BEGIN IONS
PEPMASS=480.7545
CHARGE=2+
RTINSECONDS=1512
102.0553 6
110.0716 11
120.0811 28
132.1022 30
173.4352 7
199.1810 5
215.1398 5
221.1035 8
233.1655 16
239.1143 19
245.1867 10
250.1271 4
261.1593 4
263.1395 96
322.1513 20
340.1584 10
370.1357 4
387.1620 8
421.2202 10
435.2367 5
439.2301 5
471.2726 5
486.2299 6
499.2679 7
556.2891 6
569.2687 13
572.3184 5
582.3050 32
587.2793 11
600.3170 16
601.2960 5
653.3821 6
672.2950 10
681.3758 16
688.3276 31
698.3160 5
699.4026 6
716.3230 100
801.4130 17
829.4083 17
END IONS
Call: DRDVTELI
Confidence in the match: confident, 99%
Modifications: none
Chemical formula: C40H69N11O16
Theoretical neutral mass: 959.4924 Da
Precursor error: +2.2 ppm
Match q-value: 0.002
Measured neutral mass: 959.494 Da
Termini: one end was not made by the enzyme
Interpreted peaks:
mz,ion
102.0553,immonium E
132.1022,y1+
245.1867,y2+
370.1357,b3-NH3+
387.1620,b3+
486.2299,b4+
569.2687,b5-H2O+
587.2793,b5+
688.3276,a6+
698.3160,b6-H2O+
716.3230,b6+
801.4130,a7+
829.4083,b7+

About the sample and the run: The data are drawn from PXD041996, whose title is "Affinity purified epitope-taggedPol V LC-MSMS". The sample under study is from Arabidopsis thaliana. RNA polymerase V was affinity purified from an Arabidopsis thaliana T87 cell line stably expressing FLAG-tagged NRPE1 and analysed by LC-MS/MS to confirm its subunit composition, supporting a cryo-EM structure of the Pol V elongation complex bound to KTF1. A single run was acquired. The sample: strain: T87 cell line; material: cultured cells; genotype: stably expressing 3xFLAG-10xHis-NRPE1 and GFP; extract: anti-FLAG affinity purified Pol V complex; medium: JPL3 medium. The proteins were cleaved with trypsin. The instrument in this experiment was Q Exactive; ions were fragmented by HCD.